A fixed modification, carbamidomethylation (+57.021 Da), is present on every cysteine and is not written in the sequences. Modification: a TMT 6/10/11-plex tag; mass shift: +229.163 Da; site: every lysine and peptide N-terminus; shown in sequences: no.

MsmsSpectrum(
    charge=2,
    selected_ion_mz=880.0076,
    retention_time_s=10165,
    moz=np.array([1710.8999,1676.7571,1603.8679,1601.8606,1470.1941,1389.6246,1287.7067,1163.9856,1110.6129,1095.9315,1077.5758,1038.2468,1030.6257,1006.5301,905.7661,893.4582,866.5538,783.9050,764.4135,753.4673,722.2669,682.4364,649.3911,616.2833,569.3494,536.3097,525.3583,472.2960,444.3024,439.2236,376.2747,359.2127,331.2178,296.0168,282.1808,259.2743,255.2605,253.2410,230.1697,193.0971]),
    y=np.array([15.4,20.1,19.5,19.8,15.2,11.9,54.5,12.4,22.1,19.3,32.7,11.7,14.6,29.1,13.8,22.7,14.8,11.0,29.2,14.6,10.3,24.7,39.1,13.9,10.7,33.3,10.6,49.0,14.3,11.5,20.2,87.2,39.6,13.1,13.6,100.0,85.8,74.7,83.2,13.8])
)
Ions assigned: y1 +K = 376.2747, y2 +C = 536.3097, y3 +I = 649.3911, y4 +D = 764.4135, y5 +E = 893.4582, y6 +L = 1006.5301, y7 +A = 1077.5758, y9 +PI = 1287.7067, b1 +E = 359.2127, b2 +L = 472.2960, b3 +P = 569.3494, b4 +I = 682.4364, b5 +A = 753.4673, b6 +L = 866.5538, b8 +ED = 1110.6129, a1 = 331.2178, a2 = 444.3024, PIA internal = 282.1808, cleaved tag = 230.1697
Likeliest peptide: ELPIALEDICK (prob. 0.99)
Modified residues: only the fixed ones; Elemental formula: C73[13C]8H137N15[15N]2O23S; Precursor error: +0.2 ppm; Backbone bonds with an ion: 10 of 10; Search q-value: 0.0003; Source protein: DnaJ homolog subfamily B member 5 (MGAL_10B077170, A0A8B6FT00); Position in protein: 180-190; Taxon: Mytilus galloprovincialis; Order not fixed by the main ion series: none

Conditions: The sample material stems from Mytilus galloprovincialis. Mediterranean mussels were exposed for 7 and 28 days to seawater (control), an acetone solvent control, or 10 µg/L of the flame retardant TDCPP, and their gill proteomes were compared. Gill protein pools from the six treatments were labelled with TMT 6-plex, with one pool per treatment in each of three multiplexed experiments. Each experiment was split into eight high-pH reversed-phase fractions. Experimental condition: run type: fraction series; material: gills; mixed conditions: control, solvent control (acetone) and TDCPP 10 µg/L at 7 and 28 days; extract: high pH reversed-phase peptide fraction; fraction: fraction 4. Cleavage enzyme: trypsin. MS used: LTQ Orbitrap Elite.